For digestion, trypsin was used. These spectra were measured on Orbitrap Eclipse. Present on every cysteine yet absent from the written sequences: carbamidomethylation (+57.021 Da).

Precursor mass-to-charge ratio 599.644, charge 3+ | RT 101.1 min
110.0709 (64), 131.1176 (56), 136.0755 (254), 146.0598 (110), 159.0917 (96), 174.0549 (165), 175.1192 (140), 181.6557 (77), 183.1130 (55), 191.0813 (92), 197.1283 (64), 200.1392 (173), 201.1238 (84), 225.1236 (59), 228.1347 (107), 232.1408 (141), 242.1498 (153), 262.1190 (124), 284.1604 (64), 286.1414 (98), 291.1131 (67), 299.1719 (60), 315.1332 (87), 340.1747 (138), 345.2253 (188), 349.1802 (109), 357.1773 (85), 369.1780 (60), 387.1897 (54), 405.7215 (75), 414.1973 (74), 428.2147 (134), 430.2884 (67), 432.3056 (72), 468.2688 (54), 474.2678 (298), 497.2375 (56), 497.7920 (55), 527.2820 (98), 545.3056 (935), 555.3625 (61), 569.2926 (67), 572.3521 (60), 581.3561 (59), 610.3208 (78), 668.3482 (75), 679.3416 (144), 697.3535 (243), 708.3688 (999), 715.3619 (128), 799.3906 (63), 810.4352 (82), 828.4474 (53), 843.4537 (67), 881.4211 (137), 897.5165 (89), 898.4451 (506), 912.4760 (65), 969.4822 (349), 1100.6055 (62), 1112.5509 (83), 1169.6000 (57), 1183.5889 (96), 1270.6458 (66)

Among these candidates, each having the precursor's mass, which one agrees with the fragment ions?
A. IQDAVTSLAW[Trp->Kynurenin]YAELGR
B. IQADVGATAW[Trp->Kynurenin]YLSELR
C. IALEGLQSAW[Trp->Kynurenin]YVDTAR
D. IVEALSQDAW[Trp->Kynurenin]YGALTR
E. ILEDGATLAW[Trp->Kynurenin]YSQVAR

Best fit: A
Per candidate, the matched b and y ions number 16 for A, 5 for B, 1 for C, 1 for D and 2 for E.

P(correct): 0.90
Labelled peaks: 136.0755 -> imm Y | 159.0917 -> imm W | 175.1192 -> y1 | 183.1130 -> internal VT-H2O | 201.1238 -> internal VT | 225.1236 -> b2-NH3 | 232.1408 -> y2 | 242.1498 -> b2 | 262.1190 -> internal AW[Trp->Kynurenin] | 286.1414 -> internal DAV | 315.1332 -> internal QDA | 345.2253 -> y3 | 357.1773 -> b3 | 387.1897 -> internal DAVT | 414.1973 -> internal QDAV | 428.2147 -> b4 | 474.2678 -> y4 | 527.2820 -> b5 | 545.3056 -> y5 | 610.3208 -> b6-H2O | 697.3535 -> b7-H2O | 708.3688 -> y6 | 715.3619 -> b7 | 810.4352 -> b8-H2O | 828.4474 -> b8 | 881.4211 -> y7-NH3 | 898.4451 -> y7 | 969.4822 -> y8 | 1169.6000 -> y10 | 1270.6458 -> y11